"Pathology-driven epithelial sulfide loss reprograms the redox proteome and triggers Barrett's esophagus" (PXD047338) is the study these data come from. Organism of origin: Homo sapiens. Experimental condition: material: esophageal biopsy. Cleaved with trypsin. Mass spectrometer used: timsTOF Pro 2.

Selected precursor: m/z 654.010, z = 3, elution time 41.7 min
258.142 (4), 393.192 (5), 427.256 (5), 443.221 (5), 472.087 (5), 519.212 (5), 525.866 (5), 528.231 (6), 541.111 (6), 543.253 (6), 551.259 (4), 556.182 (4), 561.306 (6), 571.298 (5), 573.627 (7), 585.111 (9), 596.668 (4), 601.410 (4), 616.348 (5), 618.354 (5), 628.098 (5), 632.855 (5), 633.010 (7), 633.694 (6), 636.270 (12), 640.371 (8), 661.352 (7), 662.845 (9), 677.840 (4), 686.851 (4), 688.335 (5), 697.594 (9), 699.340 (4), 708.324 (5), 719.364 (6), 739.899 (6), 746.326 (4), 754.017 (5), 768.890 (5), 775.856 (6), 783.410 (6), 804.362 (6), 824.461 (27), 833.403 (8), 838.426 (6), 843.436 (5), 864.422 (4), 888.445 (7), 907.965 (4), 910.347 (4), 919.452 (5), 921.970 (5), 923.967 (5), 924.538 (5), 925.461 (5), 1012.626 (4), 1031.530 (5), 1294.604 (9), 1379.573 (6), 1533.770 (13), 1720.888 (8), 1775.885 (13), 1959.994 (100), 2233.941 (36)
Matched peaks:
  393.192 y(3)
  636.270 y(5)
  1533.770 y(13)
  1775.885 y(15)
  888.445 y(15) 2+
  923.967 y(16) 2+
  427.256 b(4)
Matches:
1. LAELEEALQKAKQDM(+15.99)AR [0.90]
Modified residues: oxidation on M15
Elemental formula: C82H142N24O29S
Theoretical neutral mass: 1959.0095 Da
Intensity explained: 12%
Backbone bonds with an ion: 5 of 16
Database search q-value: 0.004
Protein match: Keratin, type II cytoskeletal 5 (KRT5, P13647)
Taxon: Homo sapiens